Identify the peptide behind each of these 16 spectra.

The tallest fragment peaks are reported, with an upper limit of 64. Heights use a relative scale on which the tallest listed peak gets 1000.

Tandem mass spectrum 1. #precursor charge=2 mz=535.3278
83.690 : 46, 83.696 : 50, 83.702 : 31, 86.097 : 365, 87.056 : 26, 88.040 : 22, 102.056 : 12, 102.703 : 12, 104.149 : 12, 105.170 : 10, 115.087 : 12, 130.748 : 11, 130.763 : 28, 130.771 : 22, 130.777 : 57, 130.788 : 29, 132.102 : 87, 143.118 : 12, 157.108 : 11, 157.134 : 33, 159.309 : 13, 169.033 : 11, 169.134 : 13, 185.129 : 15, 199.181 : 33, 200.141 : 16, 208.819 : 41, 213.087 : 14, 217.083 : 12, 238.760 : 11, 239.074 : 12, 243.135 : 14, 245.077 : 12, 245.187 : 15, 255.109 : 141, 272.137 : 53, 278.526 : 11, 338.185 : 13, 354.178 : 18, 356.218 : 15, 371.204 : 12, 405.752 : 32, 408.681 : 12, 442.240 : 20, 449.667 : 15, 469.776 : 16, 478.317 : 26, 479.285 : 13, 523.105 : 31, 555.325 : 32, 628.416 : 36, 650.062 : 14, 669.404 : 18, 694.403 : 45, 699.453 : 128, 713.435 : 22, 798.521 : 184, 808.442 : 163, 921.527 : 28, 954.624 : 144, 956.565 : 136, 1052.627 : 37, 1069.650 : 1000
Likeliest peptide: DRVALRNLL
How sure: very high, 99%
Matched intensity: 73%; Protein: HLA class I histocompatibility antigen, alpha chain F (HLA-F, P30511); Observed mass: 1068.641 Da
Peak assignments: 86.097 imm(L/I); 87.056 imm(N); 88.040 a1; 132.102 y1; 157.134 int(AL-28); 185.129 int(AL); 245.187 y2; 255.109 b2-17; 272.137 b2; 354.178 b3-17; 356.218 b6^2+; 371.204 b3; 442.240 b4; 469.776 b8^2+; 555.325 b5; 628.416 y5; 694.403 b6-17; 699.453 y6; 798.521 y7; 808.442 b7-17; 921.527 b8-17; 954.624 y8; 1069.650 prec

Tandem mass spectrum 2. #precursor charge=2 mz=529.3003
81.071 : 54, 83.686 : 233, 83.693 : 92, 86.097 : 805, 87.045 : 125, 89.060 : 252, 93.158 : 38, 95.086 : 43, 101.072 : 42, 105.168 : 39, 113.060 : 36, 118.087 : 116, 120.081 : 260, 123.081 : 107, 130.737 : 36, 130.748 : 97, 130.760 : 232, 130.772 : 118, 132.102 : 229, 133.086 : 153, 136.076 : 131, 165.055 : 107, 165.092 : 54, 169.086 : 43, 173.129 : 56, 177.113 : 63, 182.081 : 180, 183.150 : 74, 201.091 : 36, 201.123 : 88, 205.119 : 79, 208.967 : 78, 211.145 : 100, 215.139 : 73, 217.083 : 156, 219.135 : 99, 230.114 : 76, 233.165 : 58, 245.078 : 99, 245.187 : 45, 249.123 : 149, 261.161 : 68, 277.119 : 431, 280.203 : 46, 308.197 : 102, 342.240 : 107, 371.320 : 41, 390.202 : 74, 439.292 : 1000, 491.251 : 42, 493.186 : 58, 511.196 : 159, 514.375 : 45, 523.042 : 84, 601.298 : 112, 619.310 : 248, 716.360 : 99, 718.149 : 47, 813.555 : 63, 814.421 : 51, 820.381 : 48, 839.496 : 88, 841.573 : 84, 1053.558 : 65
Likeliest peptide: FEITQPPLL
How sure: very high, 99%
Matched intensity: 50%; Protein: Mitotic spindle assembly checkpoint protein MAD2B (MAD2L2, Q9UI95); Observed mass: 1056.586 Da
Peak assignments: 86.097 imm(L/I); 101.072 imm(Q); 120.081 imm(F); 132.102 y1; 183.150 int(PL-28); 211.145 int(PL); 215.139 int(IT); 230.114 int(TQ); 245.187 y2; 249.123 a2; 277.119 b2; 308.197 int(PPL); 342.240 y3; 390.202 b3; 439.292 y4; 491.251 b4; 601.298 b5-18; 619.310 b5; 716.360 b6

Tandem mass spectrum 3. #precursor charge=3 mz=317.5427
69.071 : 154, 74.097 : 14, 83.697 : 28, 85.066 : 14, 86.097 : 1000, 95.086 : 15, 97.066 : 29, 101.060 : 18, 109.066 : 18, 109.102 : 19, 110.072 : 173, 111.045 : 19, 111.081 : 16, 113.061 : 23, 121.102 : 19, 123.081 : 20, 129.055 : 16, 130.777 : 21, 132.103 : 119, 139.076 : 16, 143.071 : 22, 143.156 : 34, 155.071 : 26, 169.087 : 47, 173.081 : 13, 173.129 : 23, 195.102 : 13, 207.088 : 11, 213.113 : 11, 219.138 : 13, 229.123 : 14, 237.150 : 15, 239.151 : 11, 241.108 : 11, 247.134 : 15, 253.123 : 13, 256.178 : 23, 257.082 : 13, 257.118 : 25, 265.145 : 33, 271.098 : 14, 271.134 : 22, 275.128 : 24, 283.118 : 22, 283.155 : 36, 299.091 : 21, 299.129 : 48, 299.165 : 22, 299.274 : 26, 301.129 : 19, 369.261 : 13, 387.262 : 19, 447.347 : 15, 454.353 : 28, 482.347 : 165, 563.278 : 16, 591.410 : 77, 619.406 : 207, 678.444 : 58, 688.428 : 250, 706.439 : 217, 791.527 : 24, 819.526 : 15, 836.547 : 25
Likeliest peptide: VRIIHSLI
How sure: very high, 98%
Matched intensity: 68%; Protein: Sterile alpha motif domain-containing protein 9 (SAMD9, Q5K651); Observed mass: 949.606 Da
Peak assignments: 86.097 imm(L/I); 110.072 imm(H); 132.103 y1; 239.151 b2-17; 256.178 b2; 369.261 b3; 454.353 a4; 482.347 b4; 591.410 a5; 619.406 b5; 678.444 a6; 688.428 b6-18; 706.439 b6; 791.527 a7; 819.526 b7

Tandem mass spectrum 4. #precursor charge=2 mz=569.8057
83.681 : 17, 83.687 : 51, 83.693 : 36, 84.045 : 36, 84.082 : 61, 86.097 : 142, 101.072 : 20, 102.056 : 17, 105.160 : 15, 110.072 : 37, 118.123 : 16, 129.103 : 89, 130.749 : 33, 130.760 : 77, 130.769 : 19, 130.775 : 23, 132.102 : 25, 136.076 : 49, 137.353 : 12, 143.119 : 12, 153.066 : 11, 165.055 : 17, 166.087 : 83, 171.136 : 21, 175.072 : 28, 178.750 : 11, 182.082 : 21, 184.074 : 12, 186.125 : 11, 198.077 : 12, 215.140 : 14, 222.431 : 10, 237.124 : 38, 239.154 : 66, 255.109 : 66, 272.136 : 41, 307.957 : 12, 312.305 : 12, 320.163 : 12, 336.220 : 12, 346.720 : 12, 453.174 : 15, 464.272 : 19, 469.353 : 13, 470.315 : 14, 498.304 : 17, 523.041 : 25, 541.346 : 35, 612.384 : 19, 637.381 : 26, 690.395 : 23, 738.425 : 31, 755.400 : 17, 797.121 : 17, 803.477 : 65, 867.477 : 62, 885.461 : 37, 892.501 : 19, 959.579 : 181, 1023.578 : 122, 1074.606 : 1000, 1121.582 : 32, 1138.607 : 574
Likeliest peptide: DRLLRTM(+15.99)AF
How sure: very high, 99%
Matched intensity: 41%; Protein: Protein zyg-11 homolog B (ZYG11B, Q9C0D3); Observed mass: 1137.597 Da
Peak assignments: 86.097 imm(L/I); 166.087 y1; 237.124 y2; 255.109 b2-17; 272.136 b2; 320.163 y3-64; 498.304 b4; 637.381 b5-17; 690.395 y6-64; 738.425 b6-17; 803.477 y7-64; 867.477 y7; 885.461 b7-17; 959.579 y8-64; 1023.578 y8; 1138.607 prec

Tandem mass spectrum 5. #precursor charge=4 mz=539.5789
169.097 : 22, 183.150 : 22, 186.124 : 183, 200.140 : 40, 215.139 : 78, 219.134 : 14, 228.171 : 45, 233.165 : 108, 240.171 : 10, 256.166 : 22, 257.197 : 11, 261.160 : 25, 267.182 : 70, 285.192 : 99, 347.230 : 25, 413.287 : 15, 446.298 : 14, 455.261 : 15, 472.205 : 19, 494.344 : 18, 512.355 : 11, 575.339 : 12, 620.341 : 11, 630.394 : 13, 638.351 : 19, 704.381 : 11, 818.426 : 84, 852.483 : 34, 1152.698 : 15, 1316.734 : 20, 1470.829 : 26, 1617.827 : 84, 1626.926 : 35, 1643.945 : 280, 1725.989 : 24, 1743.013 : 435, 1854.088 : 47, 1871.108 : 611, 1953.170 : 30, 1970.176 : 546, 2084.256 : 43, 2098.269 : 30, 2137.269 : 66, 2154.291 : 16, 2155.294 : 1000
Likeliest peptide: GKVKVGVNGFGRIGRLVTRAA
How sure: high, 90%
Matched intensity: 82%; Protein: Glyceraldehyde-3-phosphate dehydrogenase (GAPDH, P04406); Observed mass: 2154.286 Da
Peak assignments: 169.097 b2-17; 186.124 b2; 228.171 int(KV); 256.166 int(VGV); 257.197 a3; 267.182 b3-18; 285.192 b3; 413.287 b4; 494.344 b5-18; 512.355 b5; 630.394 y6; 1152.698 y11-17; 1470.829 y14-17; 1626.926 y16-17; 1643.945 y16; 1725.989 y17-17; 1743.013 y17; 1854.088 y18-17; 1871.108 y18; 1970.176 y19; 2098.269 y20; 2155.294 prec

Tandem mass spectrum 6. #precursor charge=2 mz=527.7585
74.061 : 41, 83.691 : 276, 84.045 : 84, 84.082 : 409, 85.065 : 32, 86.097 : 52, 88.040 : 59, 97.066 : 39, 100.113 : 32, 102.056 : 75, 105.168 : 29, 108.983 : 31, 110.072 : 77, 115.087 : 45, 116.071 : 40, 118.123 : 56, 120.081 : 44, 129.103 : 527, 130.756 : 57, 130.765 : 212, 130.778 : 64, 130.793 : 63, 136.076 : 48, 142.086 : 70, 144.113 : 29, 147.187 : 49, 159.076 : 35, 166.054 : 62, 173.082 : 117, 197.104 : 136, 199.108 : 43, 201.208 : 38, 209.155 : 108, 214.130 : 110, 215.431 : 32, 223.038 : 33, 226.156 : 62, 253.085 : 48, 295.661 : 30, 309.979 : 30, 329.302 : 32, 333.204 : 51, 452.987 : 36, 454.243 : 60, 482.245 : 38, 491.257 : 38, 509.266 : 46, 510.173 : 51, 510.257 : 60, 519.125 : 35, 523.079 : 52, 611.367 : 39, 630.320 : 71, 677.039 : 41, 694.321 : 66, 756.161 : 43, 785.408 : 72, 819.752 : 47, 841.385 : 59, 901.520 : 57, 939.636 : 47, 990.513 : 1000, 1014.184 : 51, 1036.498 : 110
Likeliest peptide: GRFPRSTSM(+15.99)
How sure: high, 90%
Matched intensity: 15%; Protein: SH3 and multiple ankyrin repeat domains protein 3 (SHANK3, Q9BYB0); Observed mass: 1053.502 Da
Peak assignments: 74.061 imm(T); 102.056 y1-64; 120.081 imm(F); 166.054 y1; 197.104 b2-17; 214.130 b2; 253.085 y2; 333.204 a3; 630.320 y6-64; 694.321 y6; 785.408 b7-17; 841.385 y7

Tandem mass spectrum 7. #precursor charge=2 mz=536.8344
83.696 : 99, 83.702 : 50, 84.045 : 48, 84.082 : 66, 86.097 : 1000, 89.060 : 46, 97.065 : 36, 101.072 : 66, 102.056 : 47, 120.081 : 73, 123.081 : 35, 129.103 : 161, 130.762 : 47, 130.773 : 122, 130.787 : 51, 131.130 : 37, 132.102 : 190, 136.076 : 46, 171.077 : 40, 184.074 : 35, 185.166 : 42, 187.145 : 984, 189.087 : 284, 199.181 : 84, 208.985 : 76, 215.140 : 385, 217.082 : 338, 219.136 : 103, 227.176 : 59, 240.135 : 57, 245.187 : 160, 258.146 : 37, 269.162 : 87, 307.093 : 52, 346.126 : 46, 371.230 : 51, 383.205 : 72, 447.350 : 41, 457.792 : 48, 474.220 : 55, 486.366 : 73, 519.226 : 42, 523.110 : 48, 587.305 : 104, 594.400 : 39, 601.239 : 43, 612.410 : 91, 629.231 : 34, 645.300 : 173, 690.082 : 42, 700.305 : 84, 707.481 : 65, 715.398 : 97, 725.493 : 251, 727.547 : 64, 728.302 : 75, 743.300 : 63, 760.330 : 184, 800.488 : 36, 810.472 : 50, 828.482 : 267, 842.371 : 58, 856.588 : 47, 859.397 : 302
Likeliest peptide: SEEKIKLIL
How sure: very high, 99%
Matched intensity: 40%; Protein: Ubiquitin carboxyl-terminal hydrolase 38 (USP38, Q8NB14); Observed mass: 1071.654 Da
Peak assignments: 84.045 imm(E-18); 84.082 imm(K-17); 86.097 imm(L/I); 102.056 imm(E); 132.102 y1; 189.087 a2; 217.082 b2; 227.176 y2-18; 245.187 y2; 346.126 b3; 371.230 int(EKI); 474.220 b4; 486.366 y4; 587.305 b5; 715.398 b6; 727.547 y6; 800.488 a7; 810.472 b7-18; 828.482 b7; 856.588 y7

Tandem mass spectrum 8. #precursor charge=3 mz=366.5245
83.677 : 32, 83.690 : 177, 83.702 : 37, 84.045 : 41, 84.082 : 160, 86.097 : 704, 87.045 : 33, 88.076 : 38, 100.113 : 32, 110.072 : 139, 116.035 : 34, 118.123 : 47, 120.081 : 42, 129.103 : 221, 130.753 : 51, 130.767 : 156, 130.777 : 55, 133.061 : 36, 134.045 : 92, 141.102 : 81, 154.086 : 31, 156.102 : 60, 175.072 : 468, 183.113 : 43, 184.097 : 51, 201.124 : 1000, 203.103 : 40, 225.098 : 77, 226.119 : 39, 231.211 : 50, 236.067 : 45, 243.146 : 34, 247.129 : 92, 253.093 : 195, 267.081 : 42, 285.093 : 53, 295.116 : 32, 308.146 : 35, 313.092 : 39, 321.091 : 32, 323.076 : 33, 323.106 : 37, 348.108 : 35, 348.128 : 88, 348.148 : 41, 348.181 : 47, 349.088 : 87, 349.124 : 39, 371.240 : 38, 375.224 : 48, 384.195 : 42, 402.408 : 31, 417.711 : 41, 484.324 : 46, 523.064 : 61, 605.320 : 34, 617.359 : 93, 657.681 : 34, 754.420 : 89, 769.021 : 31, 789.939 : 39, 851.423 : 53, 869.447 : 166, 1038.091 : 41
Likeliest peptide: DIDHNKKID
How sure: very high, 99%
Matched intensity: 51%; Protein: Filaggrin (FLG, P20930); Observed mass: 1096.552 Da
Peak assignments: 84.082 imm(K-17); 86.097 imm(L/I); 110.072 imm(H); 116.035 y1-18; 134.045 y1; 201.124 a2; 225.098 int(DH-28); 243.146 int(NK); 247.129 y2; 253.093 int(DH); 371.240 int(NKK); 375.224 y3; 417.711 b7-17^2+; 484.324 int(NKKI); 617.359 y5; 754.420 y6; 869.447 y7

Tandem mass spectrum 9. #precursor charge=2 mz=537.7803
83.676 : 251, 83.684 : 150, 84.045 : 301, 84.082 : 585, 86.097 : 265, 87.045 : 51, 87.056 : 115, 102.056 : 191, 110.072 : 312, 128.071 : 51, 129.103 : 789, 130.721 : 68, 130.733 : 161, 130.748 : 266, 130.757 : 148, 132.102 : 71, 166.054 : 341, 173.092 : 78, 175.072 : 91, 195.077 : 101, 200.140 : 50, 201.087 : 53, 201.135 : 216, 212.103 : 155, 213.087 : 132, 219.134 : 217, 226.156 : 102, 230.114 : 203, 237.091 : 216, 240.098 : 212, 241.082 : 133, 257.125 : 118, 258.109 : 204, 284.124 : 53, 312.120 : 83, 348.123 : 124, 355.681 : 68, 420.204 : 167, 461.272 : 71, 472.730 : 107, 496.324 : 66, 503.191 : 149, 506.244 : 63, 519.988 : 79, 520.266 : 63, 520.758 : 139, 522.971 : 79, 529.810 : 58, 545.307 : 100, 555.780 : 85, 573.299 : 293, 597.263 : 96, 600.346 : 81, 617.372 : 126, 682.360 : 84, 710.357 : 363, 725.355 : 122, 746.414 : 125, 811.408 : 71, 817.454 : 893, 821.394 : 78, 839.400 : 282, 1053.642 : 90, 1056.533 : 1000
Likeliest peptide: QEAERKNSL
How sure: very high, 99%
Matched intensity: 39%; Protein: Nuclear mitotic apparatus protein 1 (NUMA1, Q14980); Observed mass: 1073.546 Da
Peak assignments: 84.045 imm(E-18); 84.082 imm(K-17); 86.097 imm(L/I); 87.056 imm(N); 102.056 imm(E); 132.102 y1; 219.134 y2; 230.114 a2; 240.098 b2-18; 241.082 b2-17; 258.109 b2; 312.120 b3-17; 420.204 b7-17^2+; 461.272 y4; 597.263 b5-17; 600.346 y5-17; 617.372 y5; 725.355 b6-17; 746.414 y6; 817.454 y7; 839.400 b7-17

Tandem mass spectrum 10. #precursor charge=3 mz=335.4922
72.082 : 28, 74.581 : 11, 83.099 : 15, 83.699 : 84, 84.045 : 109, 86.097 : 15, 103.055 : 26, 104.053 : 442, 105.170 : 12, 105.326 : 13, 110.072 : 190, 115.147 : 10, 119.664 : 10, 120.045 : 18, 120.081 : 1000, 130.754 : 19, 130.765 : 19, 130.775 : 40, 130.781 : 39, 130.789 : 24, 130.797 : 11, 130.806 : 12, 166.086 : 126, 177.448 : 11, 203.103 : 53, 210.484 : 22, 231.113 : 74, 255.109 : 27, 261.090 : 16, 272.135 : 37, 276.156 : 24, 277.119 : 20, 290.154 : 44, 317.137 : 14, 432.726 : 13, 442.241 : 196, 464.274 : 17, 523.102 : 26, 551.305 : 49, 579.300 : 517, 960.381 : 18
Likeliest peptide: DRVAHMEF
How sure: very high, 98%
Matched intensity: 82%; Protein: Spectrin beta chain, non-erythrocytic 1 (SPTBN1, Q01082); Observed mass: 1003.455 Da
Peak assignments: 72.082 imm(V); 84.045 imm(E-18); 104.053 imm(M); 110.072 imm(H); 120.081 imm(F); 166.086 y1; 255.109 b2-17; 261.090 int(ME); 272.135 b2; 277.119 y2-18; 290.154 b5^2+; 442.241 b4; 464.274 int(RVAH); 551.305 a5; 579.300 b5

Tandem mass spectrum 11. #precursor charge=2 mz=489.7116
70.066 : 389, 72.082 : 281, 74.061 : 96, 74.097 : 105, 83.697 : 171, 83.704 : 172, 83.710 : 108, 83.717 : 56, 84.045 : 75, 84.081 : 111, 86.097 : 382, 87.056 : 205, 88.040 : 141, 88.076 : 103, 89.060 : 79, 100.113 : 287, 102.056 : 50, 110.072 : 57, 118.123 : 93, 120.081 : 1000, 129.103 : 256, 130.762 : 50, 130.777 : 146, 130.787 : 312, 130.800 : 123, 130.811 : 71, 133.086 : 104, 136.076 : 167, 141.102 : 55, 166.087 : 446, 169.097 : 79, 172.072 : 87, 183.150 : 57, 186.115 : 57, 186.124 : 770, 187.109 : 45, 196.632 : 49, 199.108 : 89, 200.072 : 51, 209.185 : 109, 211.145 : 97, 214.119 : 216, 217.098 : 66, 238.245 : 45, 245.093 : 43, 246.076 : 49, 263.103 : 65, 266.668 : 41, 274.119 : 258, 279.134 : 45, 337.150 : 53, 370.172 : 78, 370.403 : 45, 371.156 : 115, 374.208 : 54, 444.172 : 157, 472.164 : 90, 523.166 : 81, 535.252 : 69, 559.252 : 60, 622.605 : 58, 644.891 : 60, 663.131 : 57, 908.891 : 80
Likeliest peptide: NVDDPTGNF
How sure: high, 90%
Matched intensity: 47%; Protein: Vesicular integral-membrane protein VIP36 (LMAN2, Q12907); Observed mass: 977.409 Da
Peak assignments: 70.066 imm(P); 72.082 imm(V); 74.061 imm(T); 87.056 a1; 88.040 imm(D); 120.081 imm(F); 166.087 y1; 172.072 int(GN); 186.124 a2; 199.108 int(PT); 214.119 b2; 263.103 y2-17; 337.150 y3; 370.172 int(PTGN); 371.156 int(DPTG); 444.172 b4; 535.252 y5

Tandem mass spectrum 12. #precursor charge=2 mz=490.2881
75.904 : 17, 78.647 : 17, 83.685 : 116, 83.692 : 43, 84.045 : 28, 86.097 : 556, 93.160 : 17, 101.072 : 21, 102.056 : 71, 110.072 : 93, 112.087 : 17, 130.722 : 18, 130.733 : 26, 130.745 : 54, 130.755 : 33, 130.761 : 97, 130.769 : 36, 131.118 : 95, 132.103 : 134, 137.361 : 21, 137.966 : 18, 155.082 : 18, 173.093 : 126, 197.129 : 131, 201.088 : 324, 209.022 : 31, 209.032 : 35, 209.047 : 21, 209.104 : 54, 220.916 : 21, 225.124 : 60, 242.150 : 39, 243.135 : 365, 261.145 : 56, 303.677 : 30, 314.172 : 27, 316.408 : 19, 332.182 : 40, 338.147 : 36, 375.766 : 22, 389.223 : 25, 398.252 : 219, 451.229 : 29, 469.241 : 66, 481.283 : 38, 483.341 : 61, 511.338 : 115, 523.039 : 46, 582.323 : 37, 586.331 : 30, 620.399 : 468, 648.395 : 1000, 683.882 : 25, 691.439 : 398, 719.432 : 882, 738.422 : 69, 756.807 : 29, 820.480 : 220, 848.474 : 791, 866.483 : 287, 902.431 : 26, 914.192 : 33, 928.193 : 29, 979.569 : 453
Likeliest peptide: LQRIHAEI
How sure: very high, 99%
Matched intensity: 86%; Protein: PC4 and SFRS1-interacting protein (PSIP1, O75475); Observed mass: 978.562 Da
Peak assignments: 84.045 imm(E-18); 86.097 imm(L/I); 101.072 imm(Q); 102.056 imm(E); 110.072 imm(H); 112.087 imm(R-17); 132.103 y1; 173.093 int(AE-28); 201.088 int(AE); 209.104 int(HA); 225.124 b2-17; 242.150 b2; 243.135 y2-18; 261.145 y2; 314.172 y3-18; 332.182 y3; 338.147 int(HAE); 398.252 b3; 451.229 y4-18; 469.241 y4; 481.283 prec-18^2+; 483.341 a4; 511.338 b4; 582.323 y5; 620.399 a5; 648.395 b5; 691.439 a6; 719.432 b6; 738.422 y6; 820.480 a7; 848.474 b7; 866.483 y7; 979.569 prec

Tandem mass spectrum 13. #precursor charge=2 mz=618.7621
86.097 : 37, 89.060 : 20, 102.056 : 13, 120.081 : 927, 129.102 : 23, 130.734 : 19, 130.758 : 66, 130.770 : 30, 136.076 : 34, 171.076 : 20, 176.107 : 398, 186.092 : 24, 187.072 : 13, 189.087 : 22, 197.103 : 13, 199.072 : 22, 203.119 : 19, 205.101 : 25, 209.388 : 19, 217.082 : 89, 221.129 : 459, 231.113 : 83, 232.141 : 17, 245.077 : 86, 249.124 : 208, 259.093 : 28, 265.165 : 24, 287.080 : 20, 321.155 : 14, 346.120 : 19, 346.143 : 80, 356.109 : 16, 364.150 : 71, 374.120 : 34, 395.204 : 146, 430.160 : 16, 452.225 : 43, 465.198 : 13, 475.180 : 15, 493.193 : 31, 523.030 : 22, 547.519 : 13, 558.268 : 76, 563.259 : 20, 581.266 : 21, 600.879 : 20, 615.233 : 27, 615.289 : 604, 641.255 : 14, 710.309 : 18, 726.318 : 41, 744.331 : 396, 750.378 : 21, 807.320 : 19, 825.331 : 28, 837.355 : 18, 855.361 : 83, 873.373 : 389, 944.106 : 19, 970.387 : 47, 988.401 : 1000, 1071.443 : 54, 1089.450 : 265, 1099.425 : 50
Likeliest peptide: FTDEEGYGRY
How sure: very high, 99%
Matched intensity: 82%; Protein: Splicing factor 3A subunit 3 (SF3A3, Q12874); Observed mass: 1235.510 Da
Peak assignments: 102.056 imm(E); 120.081 imm(F); 136.076 imm(Y); 187.072 int(EG); 189.087 int(TD-28); 199.072 int(TD-18); 217.082 int(TD); 221.129 a2; 231.113 b2-18; 245.077 int(DE); 249.124 b2; 259.093 int(EE); 321.155 y2-17; 346.143 b3-18; 356.109 int(DEE-18); 364.150 b3; 374.120 int(DEE); 395.204 y3; 465.198 a4; 475.180 b4-18; 493.193 b4; 558.268 y4; 615.289 y5; 726.318 y6-18; 744.331 y6; 855.361 y7-18; 873.373 y7; 970.387 y8-18; 988.401 y8; 1071.443 y9-18; 1089.450 y9

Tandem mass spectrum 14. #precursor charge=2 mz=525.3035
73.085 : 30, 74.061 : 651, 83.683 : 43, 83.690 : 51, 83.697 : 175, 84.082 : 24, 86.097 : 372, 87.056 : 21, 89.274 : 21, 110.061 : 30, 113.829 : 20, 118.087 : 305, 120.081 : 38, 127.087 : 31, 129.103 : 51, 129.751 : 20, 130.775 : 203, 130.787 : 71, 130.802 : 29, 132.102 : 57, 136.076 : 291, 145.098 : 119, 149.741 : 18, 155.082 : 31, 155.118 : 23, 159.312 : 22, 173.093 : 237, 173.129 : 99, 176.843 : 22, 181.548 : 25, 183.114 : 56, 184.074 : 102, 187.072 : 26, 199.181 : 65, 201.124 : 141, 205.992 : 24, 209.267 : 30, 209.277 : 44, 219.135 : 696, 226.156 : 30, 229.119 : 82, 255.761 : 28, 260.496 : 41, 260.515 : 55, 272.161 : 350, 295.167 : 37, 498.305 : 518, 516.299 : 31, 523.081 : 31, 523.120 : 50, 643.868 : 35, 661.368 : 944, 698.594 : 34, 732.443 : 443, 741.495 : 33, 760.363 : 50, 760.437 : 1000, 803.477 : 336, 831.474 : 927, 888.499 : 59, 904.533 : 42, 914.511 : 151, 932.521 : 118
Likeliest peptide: RLLDYVATV
How sure: very high, 99%
Matched intensity: 80%; Protein: Dual E2 ubiquitin-conjugating enzyme/E3 ubiquitin-protein ligase BIRC6 (BIRC6, Q9NR09); Observed mass: 1048.592 Da
Peak assignments: 74.061 imm(T); 86.097 imm(L/I); 118.087 y1; 136.076 imm(Y); 145.098 int(AT-28); 155.082 int(AT-18); 173.093 int(AT); 201.124 y2-18; 219.135 y2; 229.119 int(LD); 272.161 y3-18; 498.305 b4; 516.299 prec-18^2+; 661.368 b5; 732.443 a6; 760.437 b6; 803.477 a7; 831.474 b7; 904.533 a8; 914.511 b8-18; 932.521 b8

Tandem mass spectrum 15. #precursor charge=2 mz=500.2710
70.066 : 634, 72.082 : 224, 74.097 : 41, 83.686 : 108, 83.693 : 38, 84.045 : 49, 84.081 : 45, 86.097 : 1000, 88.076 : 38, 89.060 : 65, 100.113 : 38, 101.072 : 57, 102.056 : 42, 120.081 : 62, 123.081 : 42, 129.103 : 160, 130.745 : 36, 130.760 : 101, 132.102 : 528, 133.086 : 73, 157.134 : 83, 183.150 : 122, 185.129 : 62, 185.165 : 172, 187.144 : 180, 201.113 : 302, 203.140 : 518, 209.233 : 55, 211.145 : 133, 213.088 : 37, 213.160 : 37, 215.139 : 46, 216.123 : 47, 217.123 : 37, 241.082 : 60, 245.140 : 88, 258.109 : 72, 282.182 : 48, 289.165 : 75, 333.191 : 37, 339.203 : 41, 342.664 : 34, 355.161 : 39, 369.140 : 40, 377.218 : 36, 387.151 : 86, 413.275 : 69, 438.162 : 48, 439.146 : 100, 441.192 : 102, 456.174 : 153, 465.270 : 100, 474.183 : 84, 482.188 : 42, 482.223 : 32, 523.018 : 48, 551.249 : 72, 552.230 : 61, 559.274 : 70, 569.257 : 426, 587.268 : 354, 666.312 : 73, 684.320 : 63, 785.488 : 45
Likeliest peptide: QEESIPIAL
How sure: very high, 99%
Matched intensity: 61%; Protein: Probable ATP-dependent RNA helicase DDX6 (DDX6, P26196); Observed mass: 998.527 Da
Peak assignments: 70.066 imm(P); 84.045 imm(E-18); 86.097 imm(L/I); 101.072 a1; 102.056 imm(E); 132.102 y1; 183.150 int(IP-28); 185.129 y2-18; 203.140 y2; 211.145 int(IP); 241.082 b2-17; 258.109 b2; 282.182 int(PIA); 369.140 b3-18; 387.151 b3; 413.275 y4; 456.174 b4-18; 474.183 b4; 559.274 a5; 569.257 b5-18; 587.268 b5; 666.312 b6-18; 684.320 b6

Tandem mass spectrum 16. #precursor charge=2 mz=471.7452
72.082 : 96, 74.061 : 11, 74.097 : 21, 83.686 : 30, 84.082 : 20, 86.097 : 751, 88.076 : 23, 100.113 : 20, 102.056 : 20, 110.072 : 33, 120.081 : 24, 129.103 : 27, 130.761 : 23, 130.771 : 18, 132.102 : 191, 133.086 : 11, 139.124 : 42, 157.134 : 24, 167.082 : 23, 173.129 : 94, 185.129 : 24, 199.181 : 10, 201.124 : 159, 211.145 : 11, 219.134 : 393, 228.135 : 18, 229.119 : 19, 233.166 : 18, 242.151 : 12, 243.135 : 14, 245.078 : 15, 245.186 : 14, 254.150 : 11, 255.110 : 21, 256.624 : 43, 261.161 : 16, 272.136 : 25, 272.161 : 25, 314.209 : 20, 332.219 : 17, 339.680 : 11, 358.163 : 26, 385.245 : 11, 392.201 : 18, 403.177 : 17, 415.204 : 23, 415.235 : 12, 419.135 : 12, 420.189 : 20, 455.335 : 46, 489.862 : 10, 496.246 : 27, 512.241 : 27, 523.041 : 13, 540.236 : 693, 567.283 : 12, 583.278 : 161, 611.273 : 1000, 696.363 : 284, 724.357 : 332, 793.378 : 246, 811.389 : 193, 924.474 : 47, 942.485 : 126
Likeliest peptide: DRMHALSL
How sure: very high, 99%
Matched intensity: 84%; Protein: Nuclear pore complex protein Nup155 (NUP155, O75694); Observed mass: 941.476 Da
Peak assignments: 86.097 imm(L/I); 110.072 imm(H); 132.102 y1; 157.134 int(AL-28); 185.129 int(AL); 201.124 y2-18; 219.134 y2; 254.150 int(ALS-18); 255.110 b2-17; 272.136 b2; 272.161 int(ALS); 314.209 y3-18; 332.219 y3; 385.245 y4-18; 403.177 b3; 496.246 int(RMHA); 512.241 a4; 540.236 b4; 583.278 a5; 611.273 b5; 696.363 a6; 724.357 b6; 793.378 b7-18; 811.389 b7; 942.485 prec

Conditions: Sample species: Homo sapiens. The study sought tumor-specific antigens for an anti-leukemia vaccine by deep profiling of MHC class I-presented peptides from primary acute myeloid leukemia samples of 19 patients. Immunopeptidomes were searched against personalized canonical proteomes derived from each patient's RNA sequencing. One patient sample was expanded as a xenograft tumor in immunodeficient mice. Keep in mind that nobody digested this sample with a protease before measuring it. Analysis was carried out on Q Exactive HF.